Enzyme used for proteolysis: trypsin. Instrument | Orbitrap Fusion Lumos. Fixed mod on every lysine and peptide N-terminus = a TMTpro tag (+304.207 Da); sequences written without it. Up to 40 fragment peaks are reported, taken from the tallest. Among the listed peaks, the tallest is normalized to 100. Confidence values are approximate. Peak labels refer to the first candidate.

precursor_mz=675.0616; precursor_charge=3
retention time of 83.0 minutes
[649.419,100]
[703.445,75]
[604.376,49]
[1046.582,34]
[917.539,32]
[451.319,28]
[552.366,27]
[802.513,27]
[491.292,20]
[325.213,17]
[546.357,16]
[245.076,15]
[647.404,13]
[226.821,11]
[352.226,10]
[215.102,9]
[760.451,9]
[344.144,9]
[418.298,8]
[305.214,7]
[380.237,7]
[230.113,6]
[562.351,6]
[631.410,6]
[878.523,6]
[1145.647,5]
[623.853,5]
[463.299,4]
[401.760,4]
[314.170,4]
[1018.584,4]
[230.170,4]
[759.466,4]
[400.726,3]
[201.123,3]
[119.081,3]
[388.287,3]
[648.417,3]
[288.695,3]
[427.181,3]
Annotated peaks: 201.123 (VT internal); 215.102 (VD internal); 230.113 (TQ internal); 245.076 (DE internal); 305.214 (tag ion); 314.170 (VVD internal); 325.213 (y3²⁺); 344.144 (VDE internal); 380.237 (y4-H2O²⁺); 451.319 (y1); 463.299 (a1); 491.292 (b1); 552.366 (y2); 604.376 (b2); 631.410 (y3-H2O); 649.419 (y3); 703.445 (b3); 759.466 (y4-H2O); 760.451 (y4-NH3); 802.513 (b4); 878.523 (y5); 917.539 (b5); 1018.584 (a6); 1046.582 (b6); 1145.647 (b7)
Proposed sequence: WLVVDEVTQPTK (prob. 0.99)
Intensity explained: 84% | Precursor neutral mass: 2022.163 Da